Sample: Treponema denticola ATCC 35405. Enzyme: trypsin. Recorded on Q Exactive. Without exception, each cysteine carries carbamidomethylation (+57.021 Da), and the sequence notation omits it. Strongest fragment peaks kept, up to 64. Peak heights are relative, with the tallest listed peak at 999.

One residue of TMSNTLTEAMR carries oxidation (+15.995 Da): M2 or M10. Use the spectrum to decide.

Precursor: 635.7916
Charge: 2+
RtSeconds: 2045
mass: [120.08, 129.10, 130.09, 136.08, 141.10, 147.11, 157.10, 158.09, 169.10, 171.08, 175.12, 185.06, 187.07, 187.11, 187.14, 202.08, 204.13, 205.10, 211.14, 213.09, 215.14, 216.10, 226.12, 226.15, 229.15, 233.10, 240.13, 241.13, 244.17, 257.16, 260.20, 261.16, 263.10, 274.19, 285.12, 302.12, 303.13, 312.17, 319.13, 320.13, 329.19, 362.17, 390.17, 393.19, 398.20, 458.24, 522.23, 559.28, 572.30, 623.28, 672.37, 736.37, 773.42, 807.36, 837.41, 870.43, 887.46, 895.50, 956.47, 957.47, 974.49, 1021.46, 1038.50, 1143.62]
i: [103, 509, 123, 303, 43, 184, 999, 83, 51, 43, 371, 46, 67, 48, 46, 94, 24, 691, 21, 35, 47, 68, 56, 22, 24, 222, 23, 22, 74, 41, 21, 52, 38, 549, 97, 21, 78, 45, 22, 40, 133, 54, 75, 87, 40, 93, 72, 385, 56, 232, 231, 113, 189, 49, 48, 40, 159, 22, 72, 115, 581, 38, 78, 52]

b(2) at 233.10, y(5) at 623.28 and y(6) at 736.37 can be explained by M10 but not by M2. Position of the modification: M10. Written out: TMSNTLTEAM(ox)R.

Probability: 99%
Marked peaks: 205.10 [a(2)] | 974.49 [y(9)-CH4SO] | 559.28 [y(5)-CH4SO] | 175.12 [y(1)] | 623.28 [y(5)] | 672.37 [y(6)-CH4SO] | 233.10 [b(2)] | 773.42 [y(7)-CH4SO] | 887.46 [y(8)-CH4SO] | 329.19 [y(3)-CH4SO] | 736.37 [y(6)] | 285.12 [internal SNT-H2O] | 458.24 [y(4)-CH4SO] | 393.19 [y(3)] | 158.09 [y(1)-NH3] | 303.13 [internal SNT] | 522.23 [y(4)] | 837.41 [y(7)] | 320.13 [b(3)] | 1021.46 [y(9)-NH3] | 302.12 [b(3)-H2O]